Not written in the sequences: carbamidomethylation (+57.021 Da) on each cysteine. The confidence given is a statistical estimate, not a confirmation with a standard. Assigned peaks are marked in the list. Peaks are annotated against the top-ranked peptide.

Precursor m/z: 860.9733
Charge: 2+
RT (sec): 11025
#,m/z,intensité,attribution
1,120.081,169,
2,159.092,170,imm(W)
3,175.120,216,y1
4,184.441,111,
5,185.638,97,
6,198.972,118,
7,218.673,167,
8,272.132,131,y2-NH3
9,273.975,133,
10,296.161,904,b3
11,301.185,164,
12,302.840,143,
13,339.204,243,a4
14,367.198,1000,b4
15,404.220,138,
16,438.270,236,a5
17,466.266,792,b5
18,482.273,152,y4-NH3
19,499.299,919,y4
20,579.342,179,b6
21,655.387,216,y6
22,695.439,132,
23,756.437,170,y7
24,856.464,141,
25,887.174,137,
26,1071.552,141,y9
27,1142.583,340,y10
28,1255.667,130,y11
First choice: (pyro)-QIAAVIAEWTGVPLNR
Probability: 99%
Theoretical neutral mass: 1719.9308 Da | Mass error: +0.7 ppm | Bonds covered: 9 of 15 | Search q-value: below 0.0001 | From protein: Probable ATPase (PMI0740, B4ET52) | Location: 580-595 | Taxon: Proteus mirabilis | Stretches of unproven order: Q1-A3, E8-W9, G11-V12, P13-N15

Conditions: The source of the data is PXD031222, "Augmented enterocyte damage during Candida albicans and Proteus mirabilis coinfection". Species in the dataset: Candida albicans and Proteus mirabilis HI4320. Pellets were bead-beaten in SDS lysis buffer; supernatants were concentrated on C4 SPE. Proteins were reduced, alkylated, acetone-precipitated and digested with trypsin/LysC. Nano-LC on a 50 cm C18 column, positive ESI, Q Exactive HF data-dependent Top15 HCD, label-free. Experimental condition: strain: HI4320; medium: KBM cell culture medium; treatment: none (unconditioned medium); time: 5 h. Proteins were cut into peptides with trypsin. Spectra were acquired on Q Exactive HF.